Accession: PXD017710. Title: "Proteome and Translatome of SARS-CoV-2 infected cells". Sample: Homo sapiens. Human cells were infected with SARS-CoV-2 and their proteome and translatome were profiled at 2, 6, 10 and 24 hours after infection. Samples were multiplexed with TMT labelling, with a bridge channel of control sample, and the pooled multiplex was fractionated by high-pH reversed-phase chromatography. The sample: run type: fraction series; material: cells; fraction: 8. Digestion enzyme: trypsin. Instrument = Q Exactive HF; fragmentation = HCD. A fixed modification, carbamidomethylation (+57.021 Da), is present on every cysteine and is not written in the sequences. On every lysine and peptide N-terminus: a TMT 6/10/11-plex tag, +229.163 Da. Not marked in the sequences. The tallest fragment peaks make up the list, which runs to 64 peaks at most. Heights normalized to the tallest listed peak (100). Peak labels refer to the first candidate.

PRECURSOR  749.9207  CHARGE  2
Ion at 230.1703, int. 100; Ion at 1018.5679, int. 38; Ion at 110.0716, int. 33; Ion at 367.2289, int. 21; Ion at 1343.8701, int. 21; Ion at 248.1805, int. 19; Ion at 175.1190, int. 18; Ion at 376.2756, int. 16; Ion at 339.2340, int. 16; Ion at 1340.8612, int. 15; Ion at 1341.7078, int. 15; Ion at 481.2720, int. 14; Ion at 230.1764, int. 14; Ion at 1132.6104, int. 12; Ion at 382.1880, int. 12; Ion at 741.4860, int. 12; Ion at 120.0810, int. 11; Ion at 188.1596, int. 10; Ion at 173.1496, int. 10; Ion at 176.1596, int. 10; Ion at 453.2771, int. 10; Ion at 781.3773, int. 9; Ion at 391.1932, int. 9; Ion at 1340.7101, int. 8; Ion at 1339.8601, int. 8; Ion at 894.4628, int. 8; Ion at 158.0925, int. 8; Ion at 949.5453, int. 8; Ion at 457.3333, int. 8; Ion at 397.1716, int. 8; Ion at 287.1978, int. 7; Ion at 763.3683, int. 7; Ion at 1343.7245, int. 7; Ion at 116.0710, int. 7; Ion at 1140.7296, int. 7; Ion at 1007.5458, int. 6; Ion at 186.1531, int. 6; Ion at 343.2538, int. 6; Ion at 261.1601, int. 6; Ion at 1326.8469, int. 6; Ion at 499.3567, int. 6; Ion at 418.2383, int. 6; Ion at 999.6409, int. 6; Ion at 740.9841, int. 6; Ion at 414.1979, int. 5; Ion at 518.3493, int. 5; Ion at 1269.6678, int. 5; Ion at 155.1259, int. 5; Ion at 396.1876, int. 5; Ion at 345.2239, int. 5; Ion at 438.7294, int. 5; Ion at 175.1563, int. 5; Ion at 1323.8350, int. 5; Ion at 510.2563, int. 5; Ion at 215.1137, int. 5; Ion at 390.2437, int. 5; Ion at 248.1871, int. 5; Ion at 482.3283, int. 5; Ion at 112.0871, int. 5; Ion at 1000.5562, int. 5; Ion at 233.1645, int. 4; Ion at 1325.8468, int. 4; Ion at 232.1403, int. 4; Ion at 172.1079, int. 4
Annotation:
* 175.1190 = y1
* 232.1403 = y2
* 345.2239 = y3
* 949.5453 = y9
* 1018.5679 = y10
* 1132.6104 = y11
* 367.2289 = b1
* 481.2720 = b2
* 781.3773 = b6
* 391.1932 = b6^2
* 894.4628 = b7
* 1007.5458 = b8
* 158.0925 = y1-NH3
* 215.1137 = y2-NH3
* 1000.5562 = y10-H2O
* 763.3683 = b6-H2O
* 382.1880 = b6-H2O^2
* 438.7294 = b7-H2O^2
* 339.2340 = a1
* 453.2771 = a2
* 110.0716 = immonium H
* 112.0871 = immonium R-NH3
* 120.0810 = immonium F
* 230.1703 = tag ion
Shortlist: {"HNS(-h2o)SGSILFLGR": "80%", "HNSS(-h2o)GSILFLGR": "5%", "HNSSGS(-h2o)ILFLGR": "5%"}
Protein: Leukocyte elastase inhibitor (SERPINB1, P30740); Observed mass: 1497.827 Da